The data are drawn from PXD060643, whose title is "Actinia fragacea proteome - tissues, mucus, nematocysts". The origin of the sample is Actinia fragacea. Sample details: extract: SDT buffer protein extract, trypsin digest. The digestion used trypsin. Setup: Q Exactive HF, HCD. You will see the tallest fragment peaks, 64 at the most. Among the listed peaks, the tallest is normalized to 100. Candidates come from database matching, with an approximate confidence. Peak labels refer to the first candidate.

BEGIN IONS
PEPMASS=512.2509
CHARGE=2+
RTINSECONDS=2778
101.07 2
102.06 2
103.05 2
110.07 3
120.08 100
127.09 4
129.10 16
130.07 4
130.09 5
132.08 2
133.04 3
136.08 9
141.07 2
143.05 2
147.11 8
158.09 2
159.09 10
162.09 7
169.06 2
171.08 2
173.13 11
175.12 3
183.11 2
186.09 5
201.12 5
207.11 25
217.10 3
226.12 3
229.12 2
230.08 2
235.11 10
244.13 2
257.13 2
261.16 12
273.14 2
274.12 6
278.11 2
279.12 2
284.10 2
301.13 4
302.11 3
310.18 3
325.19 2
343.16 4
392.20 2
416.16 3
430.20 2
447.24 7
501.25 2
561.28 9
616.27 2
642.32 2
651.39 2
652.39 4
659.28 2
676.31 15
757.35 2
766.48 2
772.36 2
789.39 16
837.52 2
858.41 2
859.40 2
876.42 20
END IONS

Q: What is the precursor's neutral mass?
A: Neutral mass = 2 × (m/z − 1.00728) = 1022.487 Da.

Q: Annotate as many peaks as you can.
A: 147.11 is y1; 261.16 is y2; 447.24 is y3; 561.28 is y4; 676.31 is y5; 789.39 is y6; 876.42 is y7; 235.11 is b2; 129.10 is y1-H2O; 130.09 is y1-NH3; 244.13 is y2-NH3; 659.28 is y5-NH3; 772.36 is y6-NH3; 858.41 is y7-H2O; 859.40 is y7-NH3; 430.20 is y7-NH3^2+; 217.10 is b2-H2O; 207.11 is a2; 173.13 is int. SL-CO; 183.11 is int. SL-H2O; 201.12 is int. SL; 229.12 is int. LD; 230.08 is int. DN; 273.14 is int. NW-CO; 301.13 is int. NW; 343.16 is int. LDN; 416.16 is int. DNW; 120.08 is imm. F; 159.09 is imm. W

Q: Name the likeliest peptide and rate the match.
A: FSLDNWNK, probability 0.99

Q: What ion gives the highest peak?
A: Ion imm. F is the peak at m/z 120.08: the immonium ion of phenylalanine.

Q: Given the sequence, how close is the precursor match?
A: Referenced to the computed m/z of 512.2483, the error is +5.0 ppm.

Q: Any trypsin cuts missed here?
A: None present.

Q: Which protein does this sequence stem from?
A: serine--tRNA ligase (LOC116300296, A0A6P8IA72, Actinia tenebrosa), residues 48 to 55.